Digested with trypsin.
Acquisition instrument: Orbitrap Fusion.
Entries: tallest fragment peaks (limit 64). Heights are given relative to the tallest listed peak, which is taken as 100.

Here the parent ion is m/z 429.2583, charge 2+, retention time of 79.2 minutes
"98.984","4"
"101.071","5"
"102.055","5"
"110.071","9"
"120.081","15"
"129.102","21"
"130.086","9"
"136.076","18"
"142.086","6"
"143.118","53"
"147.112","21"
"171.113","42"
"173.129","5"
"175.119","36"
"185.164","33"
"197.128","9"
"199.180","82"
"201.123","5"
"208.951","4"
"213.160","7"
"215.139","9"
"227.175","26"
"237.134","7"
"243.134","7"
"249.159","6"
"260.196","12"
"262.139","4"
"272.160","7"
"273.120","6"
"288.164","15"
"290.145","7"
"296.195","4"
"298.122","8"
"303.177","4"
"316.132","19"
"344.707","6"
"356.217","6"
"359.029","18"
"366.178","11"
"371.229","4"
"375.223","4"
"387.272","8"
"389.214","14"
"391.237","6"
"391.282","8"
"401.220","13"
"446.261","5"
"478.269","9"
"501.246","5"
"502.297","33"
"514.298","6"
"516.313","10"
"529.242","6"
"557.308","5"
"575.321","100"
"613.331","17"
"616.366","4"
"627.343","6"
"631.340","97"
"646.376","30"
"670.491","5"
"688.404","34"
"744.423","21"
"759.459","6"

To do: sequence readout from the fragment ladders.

With a charge of 2+, the precursor at m/z 429.2583 amounts to 856.502 Da as a neutral molecule.

Reading the y ions from the C-terminus, with water plus a proton (19.018) as the start:
y1 175.119: +156.101 = R
y2 290.145: +115.026 = D
y3 389.214: +99.069 = V
y4 502.297: +113.083 = L/I
y5 631.340: +129.043 = E
y6 744.423: +113.083 = L/I
From: last y ion; to: whole peptide (MH+); difference: 113.09 = L/I

With a proton (1.007) as the starting point, the b ladder from the N-terminus reads:
b2 227.175: +226.168 = maybe L/I + L/I
b3 356.217: +129.042 = E

This spectrum was matched to LLEIVDR, which has a computed mass of 856.502 Da. The steps do not tell L from I, so the letters chosen there are not shown by the ladders.

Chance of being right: 0.99
Peaks accounted for: 102.06 -> immonium E, 175.12 -> y1, 199.18 -> a2, 227.18 -> b2, 273.12 -> y2-NH3, 290.15 -> y2, 356.22 -> b3, 389.21 -> y3, 502.30 -> y4, 613.33 -> y5-H2O, 631.34 -> y5, 744.42 -> y6